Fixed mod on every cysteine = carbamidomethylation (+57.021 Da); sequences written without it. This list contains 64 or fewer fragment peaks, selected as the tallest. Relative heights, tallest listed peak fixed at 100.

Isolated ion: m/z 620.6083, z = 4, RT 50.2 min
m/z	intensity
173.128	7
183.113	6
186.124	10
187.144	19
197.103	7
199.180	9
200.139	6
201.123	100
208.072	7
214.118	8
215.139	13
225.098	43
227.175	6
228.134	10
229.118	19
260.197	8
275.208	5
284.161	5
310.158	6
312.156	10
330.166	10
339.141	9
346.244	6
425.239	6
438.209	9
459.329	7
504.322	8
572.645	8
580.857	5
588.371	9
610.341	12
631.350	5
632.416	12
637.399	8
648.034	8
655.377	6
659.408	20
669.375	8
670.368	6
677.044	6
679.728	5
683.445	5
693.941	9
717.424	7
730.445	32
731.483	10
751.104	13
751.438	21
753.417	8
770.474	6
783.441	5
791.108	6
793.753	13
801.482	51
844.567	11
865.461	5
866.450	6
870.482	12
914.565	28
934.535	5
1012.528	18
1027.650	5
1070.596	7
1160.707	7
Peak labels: 275.208 y2 +KK, 346.244 y3 +A, 459.329 y4 +L, 588.371 y5 +E, 659.408 y6 +A, 730.445 y7 +A, 801.482 y8 +A, 914.565 y9 +L, 1027.650 y10 +L, 679.728 y20³⁺, 717.424 y21³⁺ +L, 751.104 y22³⁺ +T, 229.118 b2 +DI, 330.166 b3 +T, 631.350 b19³⁺, 312.156 b3-H2O, 425.239 b4-H2O, 201.123 a2, 187.144 IT-CO internal, 197.103 HS-CO internal, 199.180 LL-CO internal, 200.139 KA internal, 214.118 AAA internal, 215.139 IT internal, 225.098 HS internal, 227.175 LL internal, 751.438 y22³⁺ iso1
Top candidate: DITLVAHSKAVETSLLAAAELAKK
P(correct): 0.99
Modifications: none
Chemical formula: C110H191N29O35
Error: -0.7 ppm
Matched intensity: 61%
Bond coverage: 12 of 23
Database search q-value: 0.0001
Neutral mass: 2478.404 Da
Residues whose order the peaks leave open: D1-I2, V5-S14

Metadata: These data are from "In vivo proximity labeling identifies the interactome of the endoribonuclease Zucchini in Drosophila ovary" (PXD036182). Organism of origin: Drosophila melanogaster. Recorded for this sample: material: ovary; genotype: transgenic Zucchini-TurboID; treatment: bait: Zucchini-TurboID; extract: streptavidin-enriched biotinylated peptides. Proteolytic enzyme: trypsin. The measurements used Orbitrap Eclipse as the mass spectrometer and HCD for fragmentation.